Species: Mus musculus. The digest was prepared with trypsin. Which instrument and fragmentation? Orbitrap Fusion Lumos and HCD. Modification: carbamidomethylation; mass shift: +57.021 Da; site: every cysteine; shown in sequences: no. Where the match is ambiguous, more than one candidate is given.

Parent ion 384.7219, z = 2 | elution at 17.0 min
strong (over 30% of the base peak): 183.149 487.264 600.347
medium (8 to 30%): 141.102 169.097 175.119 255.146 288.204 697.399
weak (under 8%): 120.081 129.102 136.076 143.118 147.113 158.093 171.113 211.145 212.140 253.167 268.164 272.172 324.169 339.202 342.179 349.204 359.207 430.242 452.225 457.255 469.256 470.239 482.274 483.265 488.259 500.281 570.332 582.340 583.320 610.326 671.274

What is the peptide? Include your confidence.
1. APLGASPR, probability 0.99

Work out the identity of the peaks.
y(1) = 175.119 | y(2) = 272.172 | y(3) = 359.207 | y(4) = 430.242 | y(5) = 487.264 | y(6) = 600.347 | y(7) = 697.399 | y(7)++ = 349.204 | b(2) = 169.097 | b(4) = 339.202 | y(1)-NH3 = 158.093 | y(2)-NH3 = 255.146 | y(3)-NH3 = 342.179 | y(5)-H2O = 469.256 | y(5)-NH3 = 470.239 | y(6)-H2O = 582.340 | y(6)-NH3 = 583.320 | a(2) = 141.102 | internal LG-CO = 143.118 | internal LG = 171.113 | internal PL-CO = 183.149 | internal PL = 211.145 | internal PLG = 268.164

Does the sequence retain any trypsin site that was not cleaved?
Missed sites: 0.

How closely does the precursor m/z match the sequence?
Theoretical m/z = 384.7218, thus error = +0.3 ppm.

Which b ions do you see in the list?
b2 and b4.

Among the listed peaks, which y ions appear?
y1, y2, y3, y4, y5, y6 and y7.